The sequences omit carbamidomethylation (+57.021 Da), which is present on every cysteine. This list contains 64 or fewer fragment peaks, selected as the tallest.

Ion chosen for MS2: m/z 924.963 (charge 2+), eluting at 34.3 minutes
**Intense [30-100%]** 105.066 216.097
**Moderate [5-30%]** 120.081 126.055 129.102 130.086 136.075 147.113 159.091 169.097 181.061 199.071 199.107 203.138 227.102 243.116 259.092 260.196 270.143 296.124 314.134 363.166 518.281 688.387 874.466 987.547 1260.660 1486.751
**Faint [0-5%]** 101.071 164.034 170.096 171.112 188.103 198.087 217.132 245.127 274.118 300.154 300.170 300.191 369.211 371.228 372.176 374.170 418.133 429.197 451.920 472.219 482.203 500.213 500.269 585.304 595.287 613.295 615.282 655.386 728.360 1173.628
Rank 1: SQFPESWLWGIEELK
Confidence: 0.99
Runners-up: none
Mods: none; Chemical formula: C88H125N19O25; Calculated mass: 1847.9094 Da; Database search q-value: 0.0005; Stretches of unproven order: S1-Q2, P4-E5, G10-I11
Assignments: {"b2": 216.097, "imm(F)": 120.081, "internal PE": 227.102, "y7": 874.466, "y6": 688.387, "internal PES": 314.134, "internal PE-28": 199.107, "y1-18": 129.102, "y1": 147.113, "b2-17": 199.071, "y2": 260.196, "y12": 1486.751, "y8": 987.547, "y4": 518.281, "y10": 1260.660, "b3": 363.166, "imm(W)": 159.091, "internal PES-18": 296.124, "y1-17": 130.086, "internal EE": 259.092, "internal GI": 171.112, "internal SW": 274.118, "a2": 188.103, "y4-18": 500.269, "internal GIE": 300.154, "y3-18": 371.228, "internal PESWL": 613.295, "imm(Q)": 101.071, "internal FP": 245.127, "internal FP-28": 217.132, "internal IEE": 372.176, "internal PESW": 500.213, "b2-18": 198.087, "y9": 1173.628, "internal WL": 300.170, "internal GIEE": 429.197, "internal FPE": 374.170}

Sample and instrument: Sample source (organism): Equus caballus. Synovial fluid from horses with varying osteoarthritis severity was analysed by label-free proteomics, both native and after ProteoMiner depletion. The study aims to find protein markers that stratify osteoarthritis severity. Conditions of this sample: material: synovial fluid; extract: ProteoMiner depleted. Peptides were produced with trypsin as the protease. MS used: Q Exactive.